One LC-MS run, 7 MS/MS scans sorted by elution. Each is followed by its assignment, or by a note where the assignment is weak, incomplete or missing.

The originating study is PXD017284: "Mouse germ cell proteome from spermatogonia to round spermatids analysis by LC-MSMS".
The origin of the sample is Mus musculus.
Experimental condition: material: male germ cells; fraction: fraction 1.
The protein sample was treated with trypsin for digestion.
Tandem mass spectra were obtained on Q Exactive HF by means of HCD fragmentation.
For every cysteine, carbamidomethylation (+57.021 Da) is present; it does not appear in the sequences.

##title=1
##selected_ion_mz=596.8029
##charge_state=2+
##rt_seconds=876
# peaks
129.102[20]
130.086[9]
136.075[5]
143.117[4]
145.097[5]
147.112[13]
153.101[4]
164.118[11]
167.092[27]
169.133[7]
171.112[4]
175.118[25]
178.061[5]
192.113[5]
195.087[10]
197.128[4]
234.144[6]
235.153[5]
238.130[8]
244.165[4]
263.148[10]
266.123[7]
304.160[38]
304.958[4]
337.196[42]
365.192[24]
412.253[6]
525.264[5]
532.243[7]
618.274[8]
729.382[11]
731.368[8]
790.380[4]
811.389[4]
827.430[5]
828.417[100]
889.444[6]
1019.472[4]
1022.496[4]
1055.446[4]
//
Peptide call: VAGHPLAQN[Deamidated]ER, high
Error: -7.0 ppm | Cleavages seen: 5 of 10 | Observed mass: 1191.591 Da | Order taken from the database: V1-A2, G3-H4, L6-N9
Explained peaks: 143.117 (a2); 153.101 (b2-H2O); 167.092 (internal GH-CO); 171.112 (b2); 175.118 (y1); 195.087 (internal GH); 266.123 (internal AGH); 304.160 (y2); 337.196 (a4); 365.192 (b4); 525.264 (internal PLAQN[Deamidated]); 731.368 (y6); 811.389 (y7-NH3); 828.417 (y7); 889.444 (b9); 1022.496 (y9)

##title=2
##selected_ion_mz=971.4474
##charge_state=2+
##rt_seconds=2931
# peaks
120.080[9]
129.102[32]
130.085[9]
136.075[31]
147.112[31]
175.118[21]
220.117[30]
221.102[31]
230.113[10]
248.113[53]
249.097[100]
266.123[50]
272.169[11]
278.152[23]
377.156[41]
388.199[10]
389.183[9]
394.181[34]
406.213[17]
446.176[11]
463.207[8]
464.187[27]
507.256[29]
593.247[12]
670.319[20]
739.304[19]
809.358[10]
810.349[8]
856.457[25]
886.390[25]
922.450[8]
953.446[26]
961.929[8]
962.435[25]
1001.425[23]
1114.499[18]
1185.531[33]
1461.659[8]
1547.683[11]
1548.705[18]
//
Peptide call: QHQSFQALDSEYTQMK as its M+1 isotope, fairly high
Cleavages seen: 11 of 15 | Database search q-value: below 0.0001 | Observed mass: 1940.880 Da (M+1 peak) | Order taken from the database: Q1-H2, S4-Q6, S10-E11
Explained peaks: 120.080 (Imm-F); 129.102 (y1-H2O); 130.085 (y1-NH3); 136.075 (Imm-Y); 147.112 (y1); 230.113 (internal TQ); 248.113 (b2-H2O); 249.097 (b2-NH3); 266.123 (b2); 278.152 (y2); 377.156 (b3-NH3); 388.199 (y3-H2O); 389.183 (y3-NH3); 394.181 (b3); 406.213 (y3); 463.207 (b4-H2O); 464.187 (b4-NH3); 507.256 (y4); 670.319 (y5); 739.304 (b6-NH3); 809.358 (b7-H2O); 810.349 (b7-NH3); 886.390 (y7); 922.450 (b8-H2O); 961.929 (p-H2O(2+)); 962.435 (p-NH3(2+)); 1001.425 (y8); 1114.499 (y9); 1185.531 (y10); 1547.683 (y13)

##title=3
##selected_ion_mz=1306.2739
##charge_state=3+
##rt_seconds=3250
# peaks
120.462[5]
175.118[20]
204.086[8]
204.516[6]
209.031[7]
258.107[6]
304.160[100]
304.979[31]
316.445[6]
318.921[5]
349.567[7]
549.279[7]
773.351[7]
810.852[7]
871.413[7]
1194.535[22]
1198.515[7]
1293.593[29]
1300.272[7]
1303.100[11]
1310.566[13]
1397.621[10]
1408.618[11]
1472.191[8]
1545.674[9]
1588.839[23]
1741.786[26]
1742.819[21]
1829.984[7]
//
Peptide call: GTAQESQEAASHISPELNVSHPVHDVGAEGSFAGVDER as its M+2 isotope, low
Observed mass: 3915.800 Da (M+2 peak)
Explained peaks: 175.118 (y1); 258.107 (internal QE); 304.160 (y2); 773.351 (y15(2+)); 871.413 (y17(2+)); 1194.535 (y12); 1293.593 (y13); 1303.100 (y25(2+)); 1310.566 (b13); 1397.621 (b14); 1408.618 (y14); 1545.674 (y15); 1741.786 (y17)

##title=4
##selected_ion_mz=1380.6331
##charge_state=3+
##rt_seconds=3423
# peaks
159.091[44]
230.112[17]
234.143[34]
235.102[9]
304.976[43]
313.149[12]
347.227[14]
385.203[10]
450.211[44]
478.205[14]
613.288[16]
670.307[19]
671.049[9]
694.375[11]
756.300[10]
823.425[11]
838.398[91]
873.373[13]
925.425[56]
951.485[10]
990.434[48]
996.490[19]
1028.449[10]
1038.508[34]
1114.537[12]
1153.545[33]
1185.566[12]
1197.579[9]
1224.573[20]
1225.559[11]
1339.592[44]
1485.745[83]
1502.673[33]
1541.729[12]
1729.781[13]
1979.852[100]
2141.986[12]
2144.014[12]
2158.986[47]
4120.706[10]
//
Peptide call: EMAAAPAGHFNIENIDETSGNIIQMDVALFEMSRSDSK as its M+1 isotope, very low; or EMAAAPAGHFNIENIDETSGN[Deamidated]IIQMDVALFEMSRSDSK, very low
A deamidated peptide is hard to tell from a heavier isotope of the unmodified one.
Observed mass: 4138.877 Da (M+1 peak)
Explained peaks, taking the likeliest candidate: 234.143 (y2); 670.307 (b13(2+)); 1028.449 (b20(2+)); 1114.537 (y20(2+)); 1339.592 (b13)

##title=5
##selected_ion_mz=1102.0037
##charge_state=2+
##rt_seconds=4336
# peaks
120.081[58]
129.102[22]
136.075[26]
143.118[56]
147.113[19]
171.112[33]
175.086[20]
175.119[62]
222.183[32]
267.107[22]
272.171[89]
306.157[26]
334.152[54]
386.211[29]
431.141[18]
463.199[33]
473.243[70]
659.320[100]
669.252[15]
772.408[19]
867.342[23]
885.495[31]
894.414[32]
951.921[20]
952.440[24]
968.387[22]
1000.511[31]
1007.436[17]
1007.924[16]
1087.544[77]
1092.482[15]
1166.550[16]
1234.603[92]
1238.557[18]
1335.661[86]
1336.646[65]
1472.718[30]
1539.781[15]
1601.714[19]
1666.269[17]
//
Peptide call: AVEN[Deamidated]GEEHTFSDLIWSNPR as its M+1 isotope, fairly high
Cleavages seen: 15 of 18 | Observed mass: 2201.993 Da (M+1 peak) | Order taken from the database: A1-V2, G5-E7
Explained peaks: 120.081 (Imm-F); 143.118 (a2); 171.112 (b2); 175.119 (y1); 267.107 (internal EH); 272.171 (y2); 386.211 (y3); 431.141 (internal EN[Deamidated]GE); 473.243 (y4); 659.320 (y5); 772.408 (y6); 867.342 (b8); 885.495 (y7); 894.414 (y15(2+)); 951.921 (y16(2+)); 968.387 (b9); 1000.511 (y8); 1007.436 (y17-H2O(2+)); 1087.544 (y9); 1234.603 (y10); 1335.661 (y11); 1472.718 (y12)

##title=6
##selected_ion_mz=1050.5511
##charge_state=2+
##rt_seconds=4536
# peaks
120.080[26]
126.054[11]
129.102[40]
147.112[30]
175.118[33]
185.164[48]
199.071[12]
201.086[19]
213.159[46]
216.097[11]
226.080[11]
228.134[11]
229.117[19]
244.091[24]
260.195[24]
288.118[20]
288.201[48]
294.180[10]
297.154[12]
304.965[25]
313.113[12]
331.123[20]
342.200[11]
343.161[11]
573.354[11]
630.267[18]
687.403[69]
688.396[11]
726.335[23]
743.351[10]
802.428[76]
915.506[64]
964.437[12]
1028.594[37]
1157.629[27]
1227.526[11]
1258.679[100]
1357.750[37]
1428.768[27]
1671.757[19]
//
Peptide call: IVENSEAVTEILN[Deamidated]NAELLK, fairly high; or IVENSEAVTEILNN[Deamidated]AELLK, very low
The peaks do not settle the modification site.
Error: -5.8 ppm | Cleavages seen: 13 of 18 | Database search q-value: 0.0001 | Observed mass: 2099.088 Da | Order taken from the database: I1-V2, N4-E6, A15-L17
Explained peaks, taking the likeliest candidate: 129.102 (y1-H2O); 147.112 (y1); 185.164 (a2); 201.086 (internal EA); 213.159 (b2); 216.097 (internal EN-CO); 226.080 (internal EN-H2O); 229.117 (internal VE); 244.091 (internal EN); 260.195 (y2); 288.118 (internal SEA); 313.113 (internal ENS-H2O); 331.123 (internal ENS); 342.200 (b3); 343.161 (internal VEN); 573.354 (y5); 687.403 (y6); 726.335 (b7-NH3); 743.351 (b7); 802.428 (y7); 915.506 (y8); 1028.594 (y9); 1157.629 (y10); 1258.679 (y11); 1357.750 (y12); 1428.768 (y13)

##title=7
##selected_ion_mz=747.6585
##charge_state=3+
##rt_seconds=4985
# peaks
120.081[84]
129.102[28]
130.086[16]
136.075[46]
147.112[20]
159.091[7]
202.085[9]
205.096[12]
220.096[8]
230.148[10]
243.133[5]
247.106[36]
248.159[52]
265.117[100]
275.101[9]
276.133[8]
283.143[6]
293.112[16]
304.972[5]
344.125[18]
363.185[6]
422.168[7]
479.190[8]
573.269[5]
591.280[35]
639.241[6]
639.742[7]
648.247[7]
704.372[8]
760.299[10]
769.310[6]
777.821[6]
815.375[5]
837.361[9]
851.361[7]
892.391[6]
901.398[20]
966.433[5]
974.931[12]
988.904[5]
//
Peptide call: EYFGAFGEIENIELPMDTK plus a calcium ion in place of two protons (+37.947 Da), site not determined, low
Observed mass: 2239.954 Da
Explained peaks: 120.081 (Imm-F); 129.102 (y1-H2O); 130.086 (y1-NH3); 136.075 (Imm-Y); 147.112 (y1); 205.096 (internal FG); 230.148 (y2-H2O); 243.133 (internal IE); 248.159 (y2); 265.117 (a2); 275.101 (b2-H2O); 276.133 (internal FGA); 293.112 (b2); 344.125 (internal PMD); 363.185 (y3); 422.168 (b3-H2O); 479.190 (b4-H2O); 573.269 (y5-H2O); 591.280 (y5); 837.361 (y14(2+)); 892.391 (y16-H2O(2+)); 901.398 (y16(2+)); 974.931 (y17(2+))